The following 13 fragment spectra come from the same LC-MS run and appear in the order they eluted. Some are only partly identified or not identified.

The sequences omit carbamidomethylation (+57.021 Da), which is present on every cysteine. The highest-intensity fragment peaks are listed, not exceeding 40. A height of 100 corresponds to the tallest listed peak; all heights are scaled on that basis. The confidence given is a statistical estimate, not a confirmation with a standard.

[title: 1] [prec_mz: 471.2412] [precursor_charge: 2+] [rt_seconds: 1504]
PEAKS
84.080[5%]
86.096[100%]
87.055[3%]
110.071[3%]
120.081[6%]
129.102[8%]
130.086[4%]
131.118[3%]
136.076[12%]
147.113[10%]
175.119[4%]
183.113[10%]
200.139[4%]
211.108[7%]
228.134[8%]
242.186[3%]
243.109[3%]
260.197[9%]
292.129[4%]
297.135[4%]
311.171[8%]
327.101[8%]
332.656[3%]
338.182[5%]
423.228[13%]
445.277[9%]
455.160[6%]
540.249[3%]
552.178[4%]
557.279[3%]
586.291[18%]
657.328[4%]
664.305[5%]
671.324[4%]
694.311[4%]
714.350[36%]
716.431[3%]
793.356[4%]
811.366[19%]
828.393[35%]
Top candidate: INGAYM(diox)LK (0.90)
PTMs: dioxidation on M6 | Chemical formula: C41H68N10O13S | Matched intensity: 80% | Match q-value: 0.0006
Assignments:
immonium K-NH3: 84.080
immonium L/I: 86.096
immonium N: 87.055
y1-H2O: 129.102
y1-NH3: 130.086
immonium Y: 136.076
y1: 147.113
a2: 200.139
b2-NH3: 211.108
b2: 228.134
y2-H2O: 242.186
int. NGA: 243.109
y2: 260.197
int. GAY: 292.129
int. YM(diox): 327.101
b4-H2O: 338.182
y3: 423.228
int. GAYM(diox): 455.160
y4: 586.291
y5: 657.328
y6: 714.350
y7-NH3: 811.366
y7: 828.393

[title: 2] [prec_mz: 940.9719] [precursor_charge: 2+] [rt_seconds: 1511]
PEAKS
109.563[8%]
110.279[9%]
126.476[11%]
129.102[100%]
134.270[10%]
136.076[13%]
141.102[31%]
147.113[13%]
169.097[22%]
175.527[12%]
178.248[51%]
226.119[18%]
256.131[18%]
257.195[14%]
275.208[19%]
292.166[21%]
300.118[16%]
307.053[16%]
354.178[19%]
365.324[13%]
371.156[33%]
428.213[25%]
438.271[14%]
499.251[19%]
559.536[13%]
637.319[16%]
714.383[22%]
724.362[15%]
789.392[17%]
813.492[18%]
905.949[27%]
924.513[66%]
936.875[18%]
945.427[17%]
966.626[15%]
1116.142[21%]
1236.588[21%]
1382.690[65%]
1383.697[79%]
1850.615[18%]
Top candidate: APSDKPQQLSDFEYKK (0.99)
PTMs: none | Chemical formula: C84H129N21O28 | Matched intensity: 55% | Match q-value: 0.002
Assignments:
y1-H2O: 129.102
immonium Y: 136.076
a2: 141.102
y1: 147.113
b2: 169.097
b3: 256.131
y2-H2O: 257.195
y2: 275.208
int. PSD: 300.118
int. PQQ: 354.178
b4: 371.156
int. PSDK: 428.213
y3: 438.271
b5: 499.251
y5: 714.383
b7: 724.362
y11: 1382.690
y11+i: 1383.697

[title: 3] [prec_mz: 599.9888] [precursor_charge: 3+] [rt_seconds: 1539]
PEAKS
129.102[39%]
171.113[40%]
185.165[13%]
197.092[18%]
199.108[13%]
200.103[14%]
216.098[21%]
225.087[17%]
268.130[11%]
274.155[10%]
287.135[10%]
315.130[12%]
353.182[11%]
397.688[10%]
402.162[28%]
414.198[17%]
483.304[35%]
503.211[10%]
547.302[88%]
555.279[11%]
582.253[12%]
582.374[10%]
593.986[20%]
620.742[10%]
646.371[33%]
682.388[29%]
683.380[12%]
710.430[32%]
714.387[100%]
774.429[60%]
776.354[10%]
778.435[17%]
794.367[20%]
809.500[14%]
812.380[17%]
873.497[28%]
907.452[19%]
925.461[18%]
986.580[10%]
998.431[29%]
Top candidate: (ac)-AEKPADGTLVQVPM(ox)KR (0.35)
Assignments:
b2-H2O: 225.087
y4^2: 274.155
b3-H2O: 353.182
b8-H2O^2: 397.688
y4-CH4SO: 483.304
y4: 547.302
int. PADGTL: 555.279
y5-CH4SO: 582.374
parent-H2O^3: 593.986
y5: 646.371
y13-CH4SO^2: 682.388
y6-CH4SO: 710.430
y13^2: 714.387
y6: 774.429
y14^2: 778.435
b8-H2O: 794.367
y7-CH4SO: 809.500
b8: 812.380
y7: 873.497
b9-H2O: 907.452
b9: 925.461
y8: 986.580

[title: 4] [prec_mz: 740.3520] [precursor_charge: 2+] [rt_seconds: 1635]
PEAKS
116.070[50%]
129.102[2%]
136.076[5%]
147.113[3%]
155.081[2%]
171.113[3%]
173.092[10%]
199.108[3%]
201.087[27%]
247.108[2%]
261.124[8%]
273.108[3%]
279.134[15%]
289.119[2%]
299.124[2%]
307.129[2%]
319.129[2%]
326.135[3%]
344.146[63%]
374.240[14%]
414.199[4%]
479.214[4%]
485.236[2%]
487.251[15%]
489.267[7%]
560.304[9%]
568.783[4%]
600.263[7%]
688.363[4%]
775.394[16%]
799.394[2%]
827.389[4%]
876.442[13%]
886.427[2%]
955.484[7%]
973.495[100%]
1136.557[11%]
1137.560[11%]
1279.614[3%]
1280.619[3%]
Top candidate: unknown

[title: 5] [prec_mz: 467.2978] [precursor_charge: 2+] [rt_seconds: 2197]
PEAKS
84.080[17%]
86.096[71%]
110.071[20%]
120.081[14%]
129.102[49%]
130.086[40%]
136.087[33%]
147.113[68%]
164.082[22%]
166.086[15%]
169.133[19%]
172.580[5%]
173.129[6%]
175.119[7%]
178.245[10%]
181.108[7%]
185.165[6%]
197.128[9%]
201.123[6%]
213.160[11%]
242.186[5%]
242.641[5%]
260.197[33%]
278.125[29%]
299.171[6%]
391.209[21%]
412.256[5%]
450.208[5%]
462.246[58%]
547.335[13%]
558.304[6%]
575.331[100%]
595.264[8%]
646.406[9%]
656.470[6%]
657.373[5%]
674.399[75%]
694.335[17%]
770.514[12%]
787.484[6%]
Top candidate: (+26)-HNLALVLK (0.90)
PTMs: an acetaldehyde adduct on the N-terminus | Matched intensity: 85% | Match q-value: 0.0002
Assignments:
immonium K-NH3: 84.080
immonium L/I: 86.096
immonium H: 110.071
y1-H2O: 129.102
y1-NH3: 130.086
a1: 136.087
y1: 147.113
b1: 164.082
int. LV-CO: 185.165
int. LV: 213.160
y2-H2O: 242.186
y2: 260.197
b2: 278.125
int. NLA: 299.171
b3: 391.209
int. NLAL: 412.256
b4: 462.246
a5: 547.335
b5-NH3: 558.304
b5: 575.331
a6: 646.406
y6: 656.470
b6-NH3: 657.373
b6: 674.399
y7: 770.514
b7: 787.484

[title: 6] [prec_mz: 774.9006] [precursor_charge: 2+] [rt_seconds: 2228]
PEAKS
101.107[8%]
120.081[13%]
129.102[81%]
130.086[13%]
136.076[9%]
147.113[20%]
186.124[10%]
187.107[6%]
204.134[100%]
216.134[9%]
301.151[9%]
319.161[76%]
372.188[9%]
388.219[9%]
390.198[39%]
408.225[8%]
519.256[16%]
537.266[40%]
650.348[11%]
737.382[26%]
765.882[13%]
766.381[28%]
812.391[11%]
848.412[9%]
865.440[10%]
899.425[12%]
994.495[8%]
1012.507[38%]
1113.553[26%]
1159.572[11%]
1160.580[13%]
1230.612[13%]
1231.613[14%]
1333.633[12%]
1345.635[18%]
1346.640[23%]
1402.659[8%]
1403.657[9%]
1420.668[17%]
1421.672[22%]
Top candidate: KSGYTFQSLFAN(deam)GK (0.90)
PTMs: deamidation on N12 | Chemical formula: C71H105N17O22 | Matched intensity: 98%
Assignments:
a1: 101.107
immonium F: 120.081
y1-H2O: 129.102
y1-NH3: 130.086
immonium Y: 136.076
y1: 147.113
y2-H2O: 186.124
y2-NH3: 187.107
y2: 204.134
b2: 216.134
y3-H2O: 301.151
y3: 319.161
y4-H2O: 372.188
y4: 390.198
b5-H2O: 519.256
b5: 537.266
y6: 650.348
y7: 737.382
parent-H2O^2: 765.882
parent-NH3^2: 766.381
b7: 812.391
y8-NH3: 848.412
y8: 865.440
b8: 899.425
b9-H2O: 994.495
b9: 1012.507
y10: 1113.553
b10: 1159.572
b10+i: 1160.580
b11: 1230.612
b11+i: 1231.613
y12: 1333.633
b12: 1345.635
b12+i: 1346.640
b13: 1402.659
y13-NH3: 1403.657
y13: 1420.668
y13+i: 1421.672

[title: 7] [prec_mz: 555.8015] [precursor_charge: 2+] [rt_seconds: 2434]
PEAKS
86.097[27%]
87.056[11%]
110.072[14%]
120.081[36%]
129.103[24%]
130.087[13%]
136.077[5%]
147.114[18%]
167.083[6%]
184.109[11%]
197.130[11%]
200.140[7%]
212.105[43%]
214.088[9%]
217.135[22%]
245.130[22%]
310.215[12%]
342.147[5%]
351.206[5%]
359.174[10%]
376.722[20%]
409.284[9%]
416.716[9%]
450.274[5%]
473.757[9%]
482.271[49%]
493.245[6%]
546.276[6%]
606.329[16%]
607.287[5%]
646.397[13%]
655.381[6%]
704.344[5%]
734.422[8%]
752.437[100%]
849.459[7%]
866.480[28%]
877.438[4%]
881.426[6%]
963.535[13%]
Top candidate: FPNPEH(ox)LLK (0.65)
Assignments:
immonium L/I: 86.097
immonium N: 87.056
immonium H: 110.072
immonium F: 120.081
y1-H2O: 129.103
y1-NH3: 130.087
y1: 147.114
int. PN-CO: 184.109
int. PN: 212.105
a2: 217.135
b2: 245.130
b3-NH3: 342.147
b3: 359.174
y6^2: 376.722
y8-NH3^2: 473.757
y8^2: 482.271
int. PEH(ox)L: 493.245
int. PEH(ox)LL: 606.329
y5: 655.381
int. PNPEH(ox)L: 704.344
y6-H2O: 734.422
y6: 752.437
y7-NH3: 849.459
y7: 866.480
y8: 963.535

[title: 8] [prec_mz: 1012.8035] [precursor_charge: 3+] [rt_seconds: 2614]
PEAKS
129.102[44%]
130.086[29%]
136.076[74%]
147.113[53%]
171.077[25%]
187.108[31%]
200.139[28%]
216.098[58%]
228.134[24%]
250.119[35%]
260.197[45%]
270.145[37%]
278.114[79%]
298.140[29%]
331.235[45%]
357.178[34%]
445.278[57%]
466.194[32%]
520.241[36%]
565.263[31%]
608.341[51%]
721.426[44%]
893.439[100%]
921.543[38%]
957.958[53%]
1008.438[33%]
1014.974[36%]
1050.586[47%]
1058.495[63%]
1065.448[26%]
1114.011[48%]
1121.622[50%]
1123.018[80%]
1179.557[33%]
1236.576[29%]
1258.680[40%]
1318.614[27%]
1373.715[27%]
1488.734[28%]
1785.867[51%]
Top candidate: unidentified

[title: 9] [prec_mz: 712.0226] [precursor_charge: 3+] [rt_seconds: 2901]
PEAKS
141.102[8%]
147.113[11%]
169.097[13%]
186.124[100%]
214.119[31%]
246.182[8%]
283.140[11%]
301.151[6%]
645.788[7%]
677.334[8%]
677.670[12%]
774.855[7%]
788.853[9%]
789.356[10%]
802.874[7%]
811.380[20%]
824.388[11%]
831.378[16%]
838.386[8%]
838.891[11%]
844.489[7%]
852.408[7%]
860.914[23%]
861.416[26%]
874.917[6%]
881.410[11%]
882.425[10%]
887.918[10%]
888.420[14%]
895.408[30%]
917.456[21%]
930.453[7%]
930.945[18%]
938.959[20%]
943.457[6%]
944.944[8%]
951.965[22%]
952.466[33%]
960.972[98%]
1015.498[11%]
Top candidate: NVSIVTFVYNDSGVQQVVK with a calcium ion in place of two protons (+37.947 Da); the site is not settled (0.40)
Assignments:
y1: 147.113
a2: 186.124
b2: 214.119
y2: 246.182
b3-H2O: 283.140
b3: 301.151
y14-NH3^2: 802.874
y14^2: 811.380
y8: 844.489
y15-NH3^2: 852.408
y15^2: 860.914
y15^2+i: 861.416
y16^2: 917.456
y17-H2O^2: 951.965
y17-NH3^2: 952.466
y17^2: 960.972

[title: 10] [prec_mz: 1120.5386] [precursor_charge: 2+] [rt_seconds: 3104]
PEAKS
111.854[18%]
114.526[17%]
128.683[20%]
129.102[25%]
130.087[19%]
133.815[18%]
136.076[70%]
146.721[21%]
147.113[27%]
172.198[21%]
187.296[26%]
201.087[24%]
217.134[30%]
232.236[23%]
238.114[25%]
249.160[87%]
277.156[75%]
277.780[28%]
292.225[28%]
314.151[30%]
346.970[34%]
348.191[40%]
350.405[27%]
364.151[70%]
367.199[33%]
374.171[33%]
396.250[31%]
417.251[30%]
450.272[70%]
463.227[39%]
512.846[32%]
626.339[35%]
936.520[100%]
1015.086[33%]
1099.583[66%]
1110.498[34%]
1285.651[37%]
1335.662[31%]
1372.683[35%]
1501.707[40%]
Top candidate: YLAEYVESADYPEFIK(fo)FK (0.75); else YLAEYVESADYPEFIKFK(fo) (0.15)
The site of the modification is ambiguous.
Assignments, assuming the first:
y1-H2O: 129.102
y1-NH3: 130.087
immonium Y: 136.076
y1: 147.113
int. AE: 201.087
a2: 249.160
b2: 277.156
b3: 348.191
int. AEY: 364.151
int. PEF: 374.171
int. FIK(fo): 417.251
y3: 450.272
y7: 936.520
y8: 1099.583
y10: 1285.651
y11: 1372.683
y12: 1501.707

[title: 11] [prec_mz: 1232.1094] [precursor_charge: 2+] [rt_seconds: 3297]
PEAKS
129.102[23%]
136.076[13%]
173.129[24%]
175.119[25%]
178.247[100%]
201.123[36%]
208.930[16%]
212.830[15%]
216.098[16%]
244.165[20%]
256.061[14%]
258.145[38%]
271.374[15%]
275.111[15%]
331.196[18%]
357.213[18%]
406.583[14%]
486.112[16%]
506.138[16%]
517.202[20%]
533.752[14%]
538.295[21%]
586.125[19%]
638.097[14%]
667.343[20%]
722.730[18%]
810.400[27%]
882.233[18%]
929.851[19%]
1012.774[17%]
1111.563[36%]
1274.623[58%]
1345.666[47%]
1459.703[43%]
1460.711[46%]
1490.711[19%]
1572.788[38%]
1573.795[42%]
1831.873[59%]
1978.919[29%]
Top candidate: SLGVQFGSDLNAYTSIE(me)ETVYR (0.85)
PTMs: methylation on E17 | Chemical formula: C109H167N27O38 | Matched intensity: 58% | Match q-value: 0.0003
Assignments:
immonium Y: 136.076
a2: 173.129
y1: 175.119
b2: 201.123
b3: 258.145
b4: 357.213
y4: 538.295
y5: 667.343
y6: 810.400
y9: 1111.563
y10: 1274.623
y11: 1345.666
y12: 1459.703
y12+i: 1460.711
y13: 1572.788
y13+i: 1573.795
y16: 1831.873
y17: 1978.919

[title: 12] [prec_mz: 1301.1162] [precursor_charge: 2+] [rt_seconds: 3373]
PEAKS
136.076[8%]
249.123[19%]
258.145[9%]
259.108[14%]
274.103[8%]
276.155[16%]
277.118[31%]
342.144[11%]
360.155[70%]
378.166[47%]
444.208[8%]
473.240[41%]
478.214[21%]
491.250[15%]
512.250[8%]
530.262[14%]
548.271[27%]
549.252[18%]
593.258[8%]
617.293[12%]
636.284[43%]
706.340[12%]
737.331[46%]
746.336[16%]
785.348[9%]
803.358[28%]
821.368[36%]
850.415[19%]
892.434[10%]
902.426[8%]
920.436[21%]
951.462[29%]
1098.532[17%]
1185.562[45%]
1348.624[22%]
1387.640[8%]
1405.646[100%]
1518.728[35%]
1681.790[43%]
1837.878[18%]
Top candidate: (ac)-AYTIGSEGVYIGYSFTLTSASDEK (0.90)
PTMs: acetylation on the N-terminus | Chemical formula: C117H173N25O42 | Matched intensity: 93% | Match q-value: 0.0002
Assignments:
immonium Y: 136.076
a2: 249.123
y2-H2O: 258.145
b2-H2O: 259.108
int. GSE: 274.103
y2: 276.155
b2: 277.118
b3-H2O: 360.155
b3: 378.166
b4-H2O: 473.240
y4: 478.214
b4: 491.250
b5-H2O: 530.262
b5: 548.271
y5: 549.252
b6-H2O: 617.293
y6: 636.284
y7: 737.331
b7-H2O: 746.336
b8-H2O: 803.358
b8: 821.368
y8: 850.415
b9-H2O: 902.426
b9: 920.436
y9: 951.462
y10: 1098.532
y11: 1185.562
y12: 1348.624
y13-H2O: 1387.640
y13: 1405.646
y14: 1518.728
y15: 1681.790
y17: 1837.878

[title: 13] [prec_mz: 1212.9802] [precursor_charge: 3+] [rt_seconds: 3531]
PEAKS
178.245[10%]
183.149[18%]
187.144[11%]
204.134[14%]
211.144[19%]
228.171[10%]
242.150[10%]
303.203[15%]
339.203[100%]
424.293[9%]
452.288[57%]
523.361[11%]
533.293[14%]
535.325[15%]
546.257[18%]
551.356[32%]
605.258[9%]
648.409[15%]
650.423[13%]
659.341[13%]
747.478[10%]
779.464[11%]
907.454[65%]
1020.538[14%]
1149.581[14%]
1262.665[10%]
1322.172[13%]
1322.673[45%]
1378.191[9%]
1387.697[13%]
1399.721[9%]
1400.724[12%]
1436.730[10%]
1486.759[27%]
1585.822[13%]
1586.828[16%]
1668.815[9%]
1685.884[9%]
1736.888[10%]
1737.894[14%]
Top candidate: TLPLQLVVEPVAGTTMSELVVSHIELPSYTEVGK (0.60)
Assignments:
a2: 187.144
y2: 204.134
y3: 303.203
int. PLQ: 339.203
int. LPLQ: 452.288
y5: 533.293
b5-H2O: 535.325
int. PLQLV: 551.356
b6-H2O: 648.409
int. PLQLVV: 650.423
b7-H2O: 747.478
y25^2: 1322.673
y26-H2O^2: 1378.191
y27^2: 1436.730

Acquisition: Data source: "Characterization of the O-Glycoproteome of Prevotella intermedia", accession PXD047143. The sample was obtained from Prevotella intermedia ATCC 25611 = DSM 20706. The sample: strain: ATCC 25611. Peptides were produced with trypsin as the protease. Mass spectrometer used: Orbitrap Fusion Lumos.